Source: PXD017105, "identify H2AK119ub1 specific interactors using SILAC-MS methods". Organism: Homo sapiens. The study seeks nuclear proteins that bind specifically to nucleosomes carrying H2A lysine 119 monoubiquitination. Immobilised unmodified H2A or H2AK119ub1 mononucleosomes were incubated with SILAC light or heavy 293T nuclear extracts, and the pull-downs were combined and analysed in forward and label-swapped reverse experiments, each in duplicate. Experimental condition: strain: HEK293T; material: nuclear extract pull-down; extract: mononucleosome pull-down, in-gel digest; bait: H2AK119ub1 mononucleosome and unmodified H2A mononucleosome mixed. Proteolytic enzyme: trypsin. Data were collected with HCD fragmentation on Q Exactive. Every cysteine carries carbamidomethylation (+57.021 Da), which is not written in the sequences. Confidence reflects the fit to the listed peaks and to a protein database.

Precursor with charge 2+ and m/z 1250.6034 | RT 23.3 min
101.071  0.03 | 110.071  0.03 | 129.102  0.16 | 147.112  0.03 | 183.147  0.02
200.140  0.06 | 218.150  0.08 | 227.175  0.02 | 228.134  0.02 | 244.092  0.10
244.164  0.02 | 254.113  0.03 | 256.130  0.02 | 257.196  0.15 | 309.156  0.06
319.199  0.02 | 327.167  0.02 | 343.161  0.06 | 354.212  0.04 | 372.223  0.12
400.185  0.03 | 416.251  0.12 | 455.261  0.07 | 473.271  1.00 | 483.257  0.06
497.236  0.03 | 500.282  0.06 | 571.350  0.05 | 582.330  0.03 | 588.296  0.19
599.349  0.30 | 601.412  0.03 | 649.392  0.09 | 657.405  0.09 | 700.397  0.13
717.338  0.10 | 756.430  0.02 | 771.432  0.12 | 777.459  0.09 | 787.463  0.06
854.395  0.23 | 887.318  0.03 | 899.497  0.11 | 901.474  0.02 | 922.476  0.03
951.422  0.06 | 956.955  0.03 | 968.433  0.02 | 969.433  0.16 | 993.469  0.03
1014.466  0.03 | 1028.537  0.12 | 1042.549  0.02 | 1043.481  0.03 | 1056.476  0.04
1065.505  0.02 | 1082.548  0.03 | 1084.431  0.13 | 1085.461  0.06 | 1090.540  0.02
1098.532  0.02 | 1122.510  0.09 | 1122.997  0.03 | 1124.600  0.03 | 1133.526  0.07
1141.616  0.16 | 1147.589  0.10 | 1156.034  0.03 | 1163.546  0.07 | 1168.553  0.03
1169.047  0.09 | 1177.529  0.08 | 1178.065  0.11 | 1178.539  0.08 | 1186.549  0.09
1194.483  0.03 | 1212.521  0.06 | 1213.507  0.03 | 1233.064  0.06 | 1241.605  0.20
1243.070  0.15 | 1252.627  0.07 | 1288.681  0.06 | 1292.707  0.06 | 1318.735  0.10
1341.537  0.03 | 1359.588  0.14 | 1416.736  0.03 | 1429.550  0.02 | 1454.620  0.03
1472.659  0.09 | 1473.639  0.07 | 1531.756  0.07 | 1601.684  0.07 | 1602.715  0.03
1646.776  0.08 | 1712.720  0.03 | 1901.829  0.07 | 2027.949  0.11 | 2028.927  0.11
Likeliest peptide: KKDQVTAQEIFQDN(deam)HEDGPTAK
Est. probability: 99%
Also possible: none close
PTMs: deamidation on N14
Molecular formula: C106H166N30O40
Calculated monoisotopic mass: 2499.1878 Da
Share of listed intensity explained: 71%
Backbone bonds with an ion: 21 of 21
Observed mass: 2499.192 Da
Order taken from the database: none
Matched peaks:
147.112: y1+
218.150: y2+
319.199: y3+
416.251: y4+
473.271: y5+
588.296: y6+
717.338: y7+
854.395: y8+
969.433: y9+
1212.521: y11+
1359.588: y12+
1472.659: y13+
1601.684: y14+
1901.829: y17+
951.422: y17++
1122.510: y20++
1186.549: y21++
257.196: b2+
372.223: b3+
500.282: b4+
599.349: b5+
700.397: b6+
771.432: b7+
899.497: b8+
1028.537: b9+
1141.616: b10+
1288.681: b11+
1416.736: b12+
1531.756: b13+
1646.776: b14+
956.955: b16++
2027.949: b17+
1014.466: b17++
1177.529: b21++
129.102: y1-H2O+
200.140: y2-H2O+
455.261: y5-H2O+
1194.483: y11-H2O+
1712.720: y15-NH3+
1056.476: y19-NH3++
354.212: b3-H2O+
483.257: b4-NH3+
582.330: b5-NH3+
1124.600: b10-NH3+
1133.526: b20-NH3++
1168.553: b21-H2O++
1169.047: b21-NH3++
1241.605: precursor-H2O++
228.134: int(QV)
244.092: int(DQ)
256.130: int(GPT)
327.167: int(GPTA)
343.161: int(DQV)
101.071: imm(Q)
110.071: imm(H)